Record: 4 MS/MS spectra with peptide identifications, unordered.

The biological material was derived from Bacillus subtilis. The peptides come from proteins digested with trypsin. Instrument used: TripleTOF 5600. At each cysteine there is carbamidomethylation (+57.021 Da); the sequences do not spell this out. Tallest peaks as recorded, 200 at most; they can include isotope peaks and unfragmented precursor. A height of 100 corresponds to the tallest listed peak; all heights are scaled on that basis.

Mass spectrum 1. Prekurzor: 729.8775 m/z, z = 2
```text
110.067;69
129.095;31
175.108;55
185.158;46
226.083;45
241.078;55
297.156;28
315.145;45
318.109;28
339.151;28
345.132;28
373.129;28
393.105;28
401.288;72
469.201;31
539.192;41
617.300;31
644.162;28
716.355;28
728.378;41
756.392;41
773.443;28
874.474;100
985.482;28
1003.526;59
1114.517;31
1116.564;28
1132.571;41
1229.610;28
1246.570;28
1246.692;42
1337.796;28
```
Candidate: IVNEETNEELIR (confidence 0.90)
Molecular formula: C61H103N17O24
Share of listed intensity explained: 27%
Explained peaks:
y3	401.29
y7	874.47
y9	1132.57
y10	1246.57
y6-NH3	756.39
y8-H2O	985.48
y9-H2O	1114.52

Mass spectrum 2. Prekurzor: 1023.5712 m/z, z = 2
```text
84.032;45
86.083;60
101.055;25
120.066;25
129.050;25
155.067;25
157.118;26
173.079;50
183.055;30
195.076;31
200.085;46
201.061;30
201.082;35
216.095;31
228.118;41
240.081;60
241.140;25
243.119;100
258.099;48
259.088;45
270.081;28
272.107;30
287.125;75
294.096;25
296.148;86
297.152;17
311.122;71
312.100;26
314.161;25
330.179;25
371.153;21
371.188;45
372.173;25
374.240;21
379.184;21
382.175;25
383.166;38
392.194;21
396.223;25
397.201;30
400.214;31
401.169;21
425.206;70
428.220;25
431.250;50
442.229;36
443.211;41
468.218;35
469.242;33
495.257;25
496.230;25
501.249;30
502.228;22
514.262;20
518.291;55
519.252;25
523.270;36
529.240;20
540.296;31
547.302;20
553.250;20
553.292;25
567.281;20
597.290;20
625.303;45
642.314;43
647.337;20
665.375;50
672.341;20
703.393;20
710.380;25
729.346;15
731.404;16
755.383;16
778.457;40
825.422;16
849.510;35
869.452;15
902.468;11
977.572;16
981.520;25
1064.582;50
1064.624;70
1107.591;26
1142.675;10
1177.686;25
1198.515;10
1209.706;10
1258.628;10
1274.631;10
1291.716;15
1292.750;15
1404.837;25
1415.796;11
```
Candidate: EALEQAINISQALFSGNIK (confidence 0.90)
Molecular formula: C90H148N24O30
Share of listed intensity explained: 15%
Explained peaks:
y3	374.24
y5	518.29
y6	665.38
y7	778.46
y10	1064.58
y11	1177.69
y12	1291.72
b4	443.21
b6	642.31
b7	755.38
b8	869.45
b4-H2O	425.21

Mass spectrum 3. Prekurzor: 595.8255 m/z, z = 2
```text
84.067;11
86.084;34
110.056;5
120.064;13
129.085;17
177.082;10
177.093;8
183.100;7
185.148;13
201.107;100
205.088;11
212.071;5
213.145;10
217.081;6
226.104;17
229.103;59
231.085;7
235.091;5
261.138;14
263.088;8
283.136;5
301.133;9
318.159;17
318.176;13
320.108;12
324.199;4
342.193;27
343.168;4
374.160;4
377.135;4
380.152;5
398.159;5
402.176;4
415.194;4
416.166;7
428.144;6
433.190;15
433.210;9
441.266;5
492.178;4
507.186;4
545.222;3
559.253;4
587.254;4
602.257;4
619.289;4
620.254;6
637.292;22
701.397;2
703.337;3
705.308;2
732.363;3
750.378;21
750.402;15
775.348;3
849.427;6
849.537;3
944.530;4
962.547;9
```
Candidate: DILVIGFDGNK (confidence 0.90)
Molecular formula: C54H87N13O17
Share of listed intensity explained: 14%
Explained peaks:
y3	318.18
y4	433.21
y6	637.29
y7	750.38
y9	962.55
b4	441.27
y4-H2O	415.19
y6-H2O	619.29
y7-H2O	732.36
y9-H2O	944.53

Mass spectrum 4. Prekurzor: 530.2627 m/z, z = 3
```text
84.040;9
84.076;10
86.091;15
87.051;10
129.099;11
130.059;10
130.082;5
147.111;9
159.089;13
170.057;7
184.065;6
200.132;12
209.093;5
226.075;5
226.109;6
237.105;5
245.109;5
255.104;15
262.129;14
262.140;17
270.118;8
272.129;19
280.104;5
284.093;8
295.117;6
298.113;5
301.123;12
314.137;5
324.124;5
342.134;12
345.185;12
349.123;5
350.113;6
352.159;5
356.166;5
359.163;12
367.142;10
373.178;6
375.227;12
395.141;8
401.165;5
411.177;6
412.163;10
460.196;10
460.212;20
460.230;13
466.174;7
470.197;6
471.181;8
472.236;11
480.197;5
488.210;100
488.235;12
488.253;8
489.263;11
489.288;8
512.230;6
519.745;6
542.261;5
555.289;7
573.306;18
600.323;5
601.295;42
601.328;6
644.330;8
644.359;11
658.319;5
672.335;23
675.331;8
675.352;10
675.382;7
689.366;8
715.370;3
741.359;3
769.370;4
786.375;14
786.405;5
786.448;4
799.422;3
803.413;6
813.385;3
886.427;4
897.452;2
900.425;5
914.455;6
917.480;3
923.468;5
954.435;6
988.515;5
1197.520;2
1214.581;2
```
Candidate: DRSEIANQWNLDK (confidence 0.99)
Molecular formula: C67H105N21O24
Share of listed intensity explained: 42%
Explained peaks:
y1	147.11
y2	262.14
y3	375.23
y4	489.26
y5	675.35
y6	803.41
b3	359.16
b4	488.21
b5	601.30
b6	672.34
b7	786.38
y2-NH3	245.11
y4-NH3	472.24
y5-NH3	658.32
y7-NH3	900.43
b2-NH3	255.10
b3-NH3	342.13
b4-H2O	470.20
b4-NH3	471.18
b10-NH3	1197.52
a4	460.21
immonium W	159.09